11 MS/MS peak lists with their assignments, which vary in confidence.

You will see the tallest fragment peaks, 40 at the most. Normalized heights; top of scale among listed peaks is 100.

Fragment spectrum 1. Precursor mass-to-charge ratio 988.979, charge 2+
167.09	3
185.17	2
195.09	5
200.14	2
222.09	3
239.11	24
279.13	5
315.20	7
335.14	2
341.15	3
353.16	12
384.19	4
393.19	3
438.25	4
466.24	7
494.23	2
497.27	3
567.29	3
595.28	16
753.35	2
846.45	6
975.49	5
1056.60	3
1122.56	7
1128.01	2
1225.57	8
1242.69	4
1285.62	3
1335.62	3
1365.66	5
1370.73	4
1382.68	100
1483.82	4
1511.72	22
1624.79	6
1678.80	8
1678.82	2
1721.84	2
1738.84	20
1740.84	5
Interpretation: THNLEPYFESFIN[Ammonia-loss]NLR (prob. 0.35) or THNLEPYFESFINN[Ammonia-loss]LR (prob. 0.35)
Precursor neutral mass: 1975.943 Da
Ion assignments (best match):
167.09	3	?
185.17	2	?
195.09	5	?
200.14	2	?
222.09	3	?
239.11	24	b2
279.13	5	?
315.20	7	?
335.14	2	b3-H2O
341.15	3	?
353.16	12	b3
384.19	4	?
393.19	3	?
438.25	4	a4
466.24	7	b4
494.23	2	int HNLE
497.27	3	?
567.29	3	a5
595.28	16	b5
753.35	2	?
846.45	6	y7
975.49	5	y8
1056.60	3	?
1122.56	7	y9
1128.01	2	?
1225.57	8	?
1242.69	4	?
1285.62	3	y10
1335.62	3	?
1365.66	5	y11-NH3
1370.73	4	?
1382.68	100	y11
1483.82	4	?
1511.72	22	y12
1624.79	6	y13
1678.80	8	?
1678.82	2	?
1721.84	2	y14-NH3
1738.84	20	y14
1740.84	5	?

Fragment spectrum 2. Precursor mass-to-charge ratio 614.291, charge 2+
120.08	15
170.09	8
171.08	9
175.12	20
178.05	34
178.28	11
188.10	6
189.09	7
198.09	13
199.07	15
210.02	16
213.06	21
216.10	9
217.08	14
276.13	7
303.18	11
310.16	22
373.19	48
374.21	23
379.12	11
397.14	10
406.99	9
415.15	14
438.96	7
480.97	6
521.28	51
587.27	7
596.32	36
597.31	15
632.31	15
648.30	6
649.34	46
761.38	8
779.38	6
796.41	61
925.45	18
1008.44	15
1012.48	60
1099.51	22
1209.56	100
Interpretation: QSSEFQFAQR (prob. 0.99)
Modifications: none | Protein: Ribosomal RNA processing protein 1 homolog B (Rrp1b, Q91YK2) | Position in protein: 6-15 | Taxon: Mus musculus | Precursor neutral mass: 1226.567 Da
Ion assignments:
120.08	15	F immonium
170.09	8	?
171.08	9	?
175.12	20	y1
178.05	34	?
178.28	11	?
188.10	6	a2
189.09	7	int SE-CO
198.09	13	b2-H2O
199.07	15	b2-NH3
210.02	16	?
213.06	21	?
216.10	9	b2
217.08	14	int SE
276.13	7	int FQ
303.18	11	y2
310.16	22	?
373.19	48	?
374.21	23	y3
379.12	11	?
397.14	10	?
406.99	9	?
415.15	14	b4-NH3
438.96	7	?
480.97	6	?
521.28	51	y4
587.27	7	?
596.32	36	?
597.31	15	?
632.31	15	y5-NH3
648.30	6	?
649.34	46	y5
761.38	8	?
779.38	6	y6-NH3
796.41	61	y6
925.45	18	y7
1008.44	15	?
1012.48	60	y8
1099.51	22	y9
1209.56	100	?

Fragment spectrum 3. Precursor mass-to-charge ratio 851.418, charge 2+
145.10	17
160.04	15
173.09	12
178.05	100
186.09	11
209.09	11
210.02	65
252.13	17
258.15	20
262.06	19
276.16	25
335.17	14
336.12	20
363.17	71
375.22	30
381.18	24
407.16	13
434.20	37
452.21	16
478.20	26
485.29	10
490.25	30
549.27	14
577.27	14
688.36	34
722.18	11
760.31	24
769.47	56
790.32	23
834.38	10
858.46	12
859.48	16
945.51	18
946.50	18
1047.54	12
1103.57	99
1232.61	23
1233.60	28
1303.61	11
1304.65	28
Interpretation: EPATAEGTSGLGQQVT[Formyl]K (prob. 0.40)
Precursor neutral mass: 1700.821 Da
Ion assignments:
145.10	17	?
160.04	15	?
173.09	12	?
178.05	100	?
186.09	11	?
209.09	11	b2-H2O
210.02	65	?
252.13	17	?
258.15	20	y2-H2O
262.06	19	?
276.16	25	y2
335.17	14	?
336.12	20	?
363.17	71	?
375.22	30	y3
381.18	24	b4-H2O
407.16	13	?
434.20	37	?
452.21	16	b5-H2O
478.20	26	?
485.29	10	?
490.25	30	?
549.27	14	?
577.27	14	?
688.36	34	y6
722.18	11	?
760.31	24	?
769.47	56	?
790.32	23	?
834.38	10	?
858.46	12	y8
859.48	16	?
945.51	18	y9
946.50	18	?
1047.54	12	?
1103.57	99	y11
1232.61	23	y12
1233.60	28	?
1303.61	11	?
1304.65	28	?

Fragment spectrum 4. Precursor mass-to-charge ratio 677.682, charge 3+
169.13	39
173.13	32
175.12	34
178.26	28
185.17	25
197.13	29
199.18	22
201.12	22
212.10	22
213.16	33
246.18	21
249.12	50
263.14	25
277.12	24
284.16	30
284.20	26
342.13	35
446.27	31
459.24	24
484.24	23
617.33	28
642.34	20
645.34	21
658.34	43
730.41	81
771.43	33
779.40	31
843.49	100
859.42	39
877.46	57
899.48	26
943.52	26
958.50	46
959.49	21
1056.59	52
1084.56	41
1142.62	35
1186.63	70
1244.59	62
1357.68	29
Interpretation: FEPVSLLC[Carbamidomethyl]GQQLAQFHR with an M+1 precursor (prob. 0.99)
Modifications: carbamidomethylation on C8 | Protein: Nucleolar pre-ribosomal-associated protein 1 (Urb1, Q571H0) | Position in protein: 840-856 | Taxon: Mus musculus | Precursor neutral mass: 2030.024 Da (M+1 peak)
Ion assignments:
169.13	39	?
173.13	32	?
175.12	34	y1
178.26	28	?
185.17	25	?
197.13	29	?
199.18	22	?
201.12	22	?
212.10	22	?
213.16	33	?
246.18	21	?
249.12	50	a2
263.14	25	?
277.12	24	b2
284.16	30	int PVS
284.20	26	?
342.13	35	?
446.27	31	?
459.24	24	y3
484.24	23	?
617.33	28	?
642.34	20	?
645.34	21	?
658.34	43	y5
730.41	81	?
771.43	33	y6
779.40	31	y13^2
843.49	100	?
859.42	39	?
877.46	57	y15^2
899.48	26	y7
943.52	26	?
958.50	46	?
959.49	21	?
1056.59	52	?
1084.56	41	y9
1142.62	35	?
1186.63	70	?
1244.59	62	y10
1357.68	29	y11

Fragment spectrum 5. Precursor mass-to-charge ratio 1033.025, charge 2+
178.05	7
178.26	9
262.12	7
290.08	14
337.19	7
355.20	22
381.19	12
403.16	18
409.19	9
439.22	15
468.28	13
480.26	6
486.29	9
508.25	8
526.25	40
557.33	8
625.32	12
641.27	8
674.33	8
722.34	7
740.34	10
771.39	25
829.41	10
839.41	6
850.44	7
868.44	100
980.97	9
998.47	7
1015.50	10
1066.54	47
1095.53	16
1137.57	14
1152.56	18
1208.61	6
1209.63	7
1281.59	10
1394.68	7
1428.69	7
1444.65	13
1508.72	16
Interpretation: [Carbamidomethyl]-LTTLANGEAAPTPPPDSEVK (prob. 0.35)
Precursor neutral mass: 2064.035 Da
Ion assignments:
178.05	7	?
178.26	9	?
262.12	7	?
290.08	14	?
337.19	7	?
355.20	22	b3-H2O
381.19	12	?
403.16	18	?
409.19	9	?
439.22	15	?
468.28	13	b4-H2O
480.26	6	?
486.29	9	b4
508.25	8	?
526.25	40	?
557.33	8	b5
625.32	12	?
641.27	8	?
674.33	8	y6
722.34	7	?
740.34	10	?
771.39	25	y7
829.41	10	?
839.41	6	b8-H2O
850.44	7	y8-H2O
868.44	100	y8
980.97	9	?
998.47	7	?
1015.50	10	?
1066.54	47	y10
1095.53	16	?
1137.57	14	y11
1152.56	18	?
1208.61	6	y12
1209.63	7	?
1281.59	10	?
1394.68	7	y14
1428.69	7	?
1444.65	13	?
1508.72	16	y15

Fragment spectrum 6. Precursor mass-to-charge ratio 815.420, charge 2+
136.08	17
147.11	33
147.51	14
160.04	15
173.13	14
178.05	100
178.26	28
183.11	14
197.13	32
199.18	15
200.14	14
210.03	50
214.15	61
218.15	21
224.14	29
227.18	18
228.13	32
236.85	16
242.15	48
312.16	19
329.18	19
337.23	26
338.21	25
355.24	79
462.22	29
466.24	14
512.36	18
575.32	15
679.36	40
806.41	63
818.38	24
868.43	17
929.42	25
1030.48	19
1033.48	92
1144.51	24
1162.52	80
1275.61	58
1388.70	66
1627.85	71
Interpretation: QLLLESQS[Formyl]QLDEAK (prob. 0.85)
Modifications: formylation on S8 | Protein: Ribosome-binding protein 1 (Rrbp1, Q99PL5) | Position in protein: 1427-1440 | Taxon: Mus musculus | Precursor neutral mass: 1628.825 Da
Ion assignments:
136.08	17	?
147.11	33	y1
147.51	14	?
160.04	15	?
173.13	14	?
178.05	100	?
178.26	28	?
183.11	14	?
197.13	32	?
199.18	15	int LL-CO
200.14	14	y2-H2O
210.03	50	?
214.15	61	a2
218.15	21	y2
224.14	29	b2-H2O
227.18	18	int LL
228.13	32	?
236.85	16	?
242.15	48	b2
312.16	19	?
329.18	19	y3-H2O
337.23	26	b3-H2O
338.21	25	b3-NH3
355.24	79	b3
462.22	29	y4
466.24	14	?
512.36	18	?
575.32	15	?
679.36	40	?
806.41	63	precursor-H2O^2
818.38	24	?
868.43	17	?
929.42	25	y8-NH3
1030.48	19	?
1033.48	92	y9
1144.51	24	y10-H2O
1162.52	80	y10
1275.61	58	y11
1388.70	66	y12
1627.85	71	?

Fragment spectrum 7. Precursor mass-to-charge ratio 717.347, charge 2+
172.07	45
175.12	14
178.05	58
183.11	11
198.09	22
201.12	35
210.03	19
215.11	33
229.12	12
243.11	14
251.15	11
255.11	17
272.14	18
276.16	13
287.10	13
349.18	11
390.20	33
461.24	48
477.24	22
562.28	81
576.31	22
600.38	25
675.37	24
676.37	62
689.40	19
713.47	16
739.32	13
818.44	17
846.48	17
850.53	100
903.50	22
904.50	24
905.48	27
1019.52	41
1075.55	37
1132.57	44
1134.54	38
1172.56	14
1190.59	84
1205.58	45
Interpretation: EVAS[Formyl]NSELVQSSR (prob. 0.90)
Modifications: formylation on S4 | Protein: Keratin, type I cytoskeletal 16 (KRT16, P08779) | Position in protein: 318-330 | Taxon: Homo sapiens | Precursor neutral mass: 1432.679 Da
Ion assignments:
172.07	45	?
175.12	14	y1
178.05	58	?
183.11	11	?
198.09	22	?
201.12	35	a2
210.03	19	?
215.11	33	?
229.12	12	b2
243.11	14	?
251.15	11	?
255.11	17	?
272.14	18	?
276.16	13	?
287.10	13	?
349.18	11	y3
390.20	33	?
461.24	48	?
477.24	22	y4
562.28	81	?
576.31	22	y5
600.38	25	?
675.37	24	?
676.37	62	?
689.40	19	y6
713.47	16	?
739.32	13	?
818.44	17	y7
846.48	17	?
850.53	100	?
903.50	22	?
904.50	24	?
905.48	27	y8
1019.52	41	y9
1075.55	37	?
1132.57	44	?
1134.54	38	y10
1172.56	14	b11
1190.59	84	?
1205.58	45	y11

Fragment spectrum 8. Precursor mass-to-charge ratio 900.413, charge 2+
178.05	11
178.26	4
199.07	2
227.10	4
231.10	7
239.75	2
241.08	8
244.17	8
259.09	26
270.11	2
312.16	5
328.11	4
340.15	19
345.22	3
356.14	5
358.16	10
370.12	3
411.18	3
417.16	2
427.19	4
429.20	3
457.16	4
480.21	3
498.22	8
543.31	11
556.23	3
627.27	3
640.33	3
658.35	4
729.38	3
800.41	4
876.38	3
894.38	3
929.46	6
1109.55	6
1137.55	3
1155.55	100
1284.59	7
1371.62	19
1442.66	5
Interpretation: EEVASEPEEAAS[Formyl]PTTPK (prob. 0.90)
Modifications: formylation on S12 | Protein: Nucleolar protein 56 (Nop56, Q9D6Z1) | Position in protein: 532-548 | Taxon: Mus musculus | Precursor neutral mass: 1798.811 Da
Ion assignments:
178.05	11	?
178.26	4	?
199.07	2	?
227.10	4	int EP
231.10	7	a2
239.75	2	?
241.08	8	b2-H2O
244.17	8	y2
259.09	26	b2
270.11	2	?
312.16	5	?
328.11	4	?
340.15	19	b3-H2O
345.22	3	y3
356.14	5	int EPE
358.16	10	b3
370.12	3	?
411.18	3	b4-H2O
417.16	2	?
427.19	4	int PEEA
429.20	3	b4
457.16	4	?
480.21	3	?
498.22	8	b5-H2O
543.31	11	y5
556.23	3	?
627.27	3	b6-H2O
640.33	3	y6-H2O
658.35	4	y6
729.38	3	y7
800.41	4	y8
876.38	3	?
894.38	3	?
929.46	6	y9
1109.55	6	?
1137.55	3	y11-H2O
1155.55	100	y11
1284.59	7	y12
1371.62	19	y13
1442.66	5	y14

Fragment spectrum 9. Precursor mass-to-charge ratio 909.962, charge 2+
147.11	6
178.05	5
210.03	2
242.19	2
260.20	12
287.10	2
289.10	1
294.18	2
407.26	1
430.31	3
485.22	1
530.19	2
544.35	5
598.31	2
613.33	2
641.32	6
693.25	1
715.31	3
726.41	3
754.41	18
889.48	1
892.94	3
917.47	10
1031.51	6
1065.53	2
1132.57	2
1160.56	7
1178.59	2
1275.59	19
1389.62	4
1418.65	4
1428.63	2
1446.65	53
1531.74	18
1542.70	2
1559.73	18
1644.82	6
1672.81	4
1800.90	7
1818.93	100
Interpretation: [Carbamidomethyl]-RGPC[Carbamidomethyl]IIYNEDNGIIK (prob. 0.60)
Precursor neutral mass: 1817.909 Da
Ion assignments:
147.11	6	y1
178.05	5	?
210.03	2	?
242.19	2	y2-H2O
260.20	12	y2
287.10	2	int DNG
289.10	1	?
294.18	2	?
407.26	1	?
430.31	3	y4
485.22	1	?
530.19	2	?
544.35	5	y5
598.31	2	?
613.33	2	a5
641.32	6	b5
693.25	1	?
715.31	3	b12-NH3^2
726.41	3	a6
754.41	18	b6
889.48	1	a7
892.94	3	?
917.47	10	b7
1031.51	6	b8
1065.53	2	y9
1132.57	2	a9
1160.56	7	b9
1178.59	2	?
1275.59	19	b10
1389.62	4	b11
1418.65	4	a12
1428.63	2	b12-H2O
1446.65	53	b12
1531.74	18	y13-NH3
1542.70	2	b13-NH3
1559.73	18	b13
1644.82	6	a14
1672.81	4	b14
1800.90	7	?
1818.93	100	precursor

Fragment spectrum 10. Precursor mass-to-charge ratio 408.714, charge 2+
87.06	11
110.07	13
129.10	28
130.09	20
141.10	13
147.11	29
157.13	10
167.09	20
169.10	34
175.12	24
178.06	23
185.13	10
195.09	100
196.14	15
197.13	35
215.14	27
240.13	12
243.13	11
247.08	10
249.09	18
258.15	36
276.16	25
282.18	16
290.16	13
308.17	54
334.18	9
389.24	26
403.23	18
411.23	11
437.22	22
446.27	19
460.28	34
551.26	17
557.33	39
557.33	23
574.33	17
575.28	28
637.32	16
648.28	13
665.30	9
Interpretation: QLGDVER (prob. 0.25)
Precursor neutral mass: 815.413 Da
Ion assignments:
87.06	11	?
110.07	13	?
129.10	28	?
130.09	20	?
141.10	13	?
147.11	29	?
157.13	10	?
167.09	20	?
169.10	34	?
175.12	24	y1
178.06	23	?
185.13	10	?
195.09	100	?
196.14	15	?
197.13	35	?
215.14	27	?
240.13	12	?
243.13	11	?
247.08	10	?
249.09	18	?
258.15	36	?
276.16	25	?
282.18	16	?
290.16	13	?
308.17	54	?
334.18	9	?
389.24	26	?
403.23	18	y3
411.23	11	?
437.22	22	?
446.27	19	?
460.28	34	?
551.26	17	?
557.33	39	?
557.33	23	?
574.33	17	?
575.28	28	y5
637.32	16	?
648.28	13	?
665.30	9	?

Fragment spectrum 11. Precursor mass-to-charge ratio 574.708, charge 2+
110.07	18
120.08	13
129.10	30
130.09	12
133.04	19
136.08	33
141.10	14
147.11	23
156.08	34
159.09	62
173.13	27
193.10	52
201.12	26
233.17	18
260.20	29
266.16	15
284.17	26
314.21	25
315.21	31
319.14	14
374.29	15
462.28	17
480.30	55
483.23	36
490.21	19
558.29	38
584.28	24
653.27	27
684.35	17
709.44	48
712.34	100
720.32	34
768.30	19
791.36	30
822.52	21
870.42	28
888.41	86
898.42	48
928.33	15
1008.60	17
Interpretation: GYC[Carbamidomethyl]DYGNYH (prob. 0.95)
Modifications: carbamidomethylation on C3 | Precursor neutral mass: 1147.401 Da
Ion assignments:
110.07	18	H immonium
120.08	13	?
129.10	30	?
130.09	12	?
133.04	19	C(cam) immonium
136.08	33	Y immonium
141.10	14	?
147.11	23	?
156.08	34	y1
159.09	62	?
173.13	27	?
193.10	52	a2
201.12	26	?
233.17	18	?
260.20	29	?
266.16	15	?
284.17	26	?
314.21	25	?
315.21	31	?
319.14	14	y2
374.29	15	?
462.28	17	?
480.30	55	?
483.23	36	?
490.21	19	y4
558.29	38	?
584.28	24	?
653.27	27	y5
684.35	17	?
709.44	48	?
712.34	100	?
720.32	34	?
768.30	19	y6
791.36	30	?
822.52	21	?
870.42	28	?
888.41	86	?
898.42	48	?
928.33	15	y7
1008.60	17	?

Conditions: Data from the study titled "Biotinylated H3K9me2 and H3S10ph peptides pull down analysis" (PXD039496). In terms of species, the sample is from Mus musculus. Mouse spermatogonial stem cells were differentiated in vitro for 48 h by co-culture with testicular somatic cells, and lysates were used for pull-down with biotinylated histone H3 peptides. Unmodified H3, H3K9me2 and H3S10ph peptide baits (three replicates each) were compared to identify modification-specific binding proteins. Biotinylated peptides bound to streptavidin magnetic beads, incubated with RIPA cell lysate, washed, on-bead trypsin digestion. Cleaved with trypsin. MS instrument: Orbitrap Fusion Lumos. Processing: isotope clusters collapsed and converted to charge 1; other peaks left as measured.